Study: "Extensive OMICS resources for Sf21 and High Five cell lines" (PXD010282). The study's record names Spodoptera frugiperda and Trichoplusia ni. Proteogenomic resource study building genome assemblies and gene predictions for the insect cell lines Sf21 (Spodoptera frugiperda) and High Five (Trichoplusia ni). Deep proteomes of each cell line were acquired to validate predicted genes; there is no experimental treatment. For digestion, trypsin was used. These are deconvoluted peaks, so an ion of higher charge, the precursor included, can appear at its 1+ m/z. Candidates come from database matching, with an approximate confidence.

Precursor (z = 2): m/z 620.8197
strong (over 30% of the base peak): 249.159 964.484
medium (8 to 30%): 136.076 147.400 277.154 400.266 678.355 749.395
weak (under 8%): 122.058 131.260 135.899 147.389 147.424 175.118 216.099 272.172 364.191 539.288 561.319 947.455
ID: YISQAYDKPR, probability 99%
Modified residues: none
Elemental formula: C56H85N15O17
Error: +0.0 ppm
From protein: Heat shock protein 75 kDa, mitochondrial (LOC113508241, A0A7E5X1F1)
Species: Trichoplusia ni
Explained peaks: immonium Y (136.08); y1 (175.12); internal-SQ (216.10); a2 (249.16); y2 (272.17); b2 (277.15); y3 (400.27); y9^2+ (539.29); y5 (678.36); y6 (749.40); y8-NH3 (947.46); y8 (964.48)